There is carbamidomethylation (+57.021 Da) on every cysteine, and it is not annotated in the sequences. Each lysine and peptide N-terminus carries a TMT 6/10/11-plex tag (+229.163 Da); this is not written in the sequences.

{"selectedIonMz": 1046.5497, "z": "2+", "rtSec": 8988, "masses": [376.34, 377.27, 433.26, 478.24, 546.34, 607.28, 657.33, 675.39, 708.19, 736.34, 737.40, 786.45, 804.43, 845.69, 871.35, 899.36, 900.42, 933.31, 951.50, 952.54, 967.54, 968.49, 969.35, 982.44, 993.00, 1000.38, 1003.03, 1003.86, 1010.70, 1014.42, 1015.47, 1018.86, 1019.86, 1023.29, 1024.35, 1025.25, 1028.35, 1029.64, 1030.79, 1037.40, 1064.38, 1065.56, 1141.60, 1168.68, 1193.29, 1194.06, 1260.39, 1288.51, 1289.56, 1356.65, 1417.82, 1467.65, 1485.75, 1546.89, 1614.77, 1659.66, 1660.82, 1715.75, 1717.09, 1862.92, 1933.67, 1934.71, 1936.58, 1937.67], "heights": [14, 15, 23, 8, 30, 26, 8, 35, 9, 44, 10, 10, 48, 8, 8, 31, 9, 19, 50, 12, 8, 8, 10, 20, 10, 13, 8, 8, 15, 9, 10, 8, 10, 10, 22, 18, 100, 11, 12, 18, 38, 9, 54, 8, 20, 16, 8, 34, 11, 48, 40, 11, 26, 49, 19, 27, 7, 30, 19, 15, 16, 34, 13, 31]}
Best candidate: FTEEYQ(+0.98)LFEELGK
Est. probability: 99%
Mods: deamidation on Q6
Formula: C92[13C]8H148N16[15N]2O30
Calculated monoisotopic mass: 2091.0818 Da
Mass error: +1.5 ppm
Backbone bonds with an ion: 12 of 12
Protein: Calcium/calmodulin-dependent protein kinase type II subunit alpha (Camk2a, P11798)
Position in protein: 9-21
Precursor neutral mass: 2091.085 Da
Order taken from the database: none
Identified fragments: y1 (376.34), b1 (377.27), y2 (433.26), b2 (478.24), y3 (546.34), b3 (607.28), y4-H2O (657.33), y4 (675.39), b4 (736.34), b4 13C (737.40), y5-H2O (786.45), y5 (804.43), a5 (871.35), b5 (899.36), b5 13C (900.42), y6 (951.50), y6 13C (952.54), b6 (1028.35), prec-H2O²⁺ (1037.40), y7 (1064.38), y7 13C (1065.56), b7 (1141.60), b8 (1288.51), b8 13C (1289.56), y9 (1356.65), b9 (1417.82), y10-H2O (1467.65), y10 (1485.75), y11 (1614.77), b11 (1659.66), b11 13C (1660.82), y12 (1715.75)

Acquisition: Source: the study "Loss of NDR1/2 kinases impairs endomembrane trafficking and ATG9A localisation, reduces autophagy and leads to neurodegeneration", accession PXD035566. The biological material was derived from Mus musculus. Conditions of this sample: strain: C57BL/6J background; material: hippocampus; time: postnatal day 20; extract: total proteome (phospho-enrichment flow-through), high-pH reversed-phase fraction; tmt mix: 5 control and 5 Ndr1/2 double knockout hippocampi; fraction: high-pH fraction 4. The digest was prepared with trypsin. Acquired on Orbitrap Eclipse with CID. MS2 resolution: low (0.5 m/z tolerance).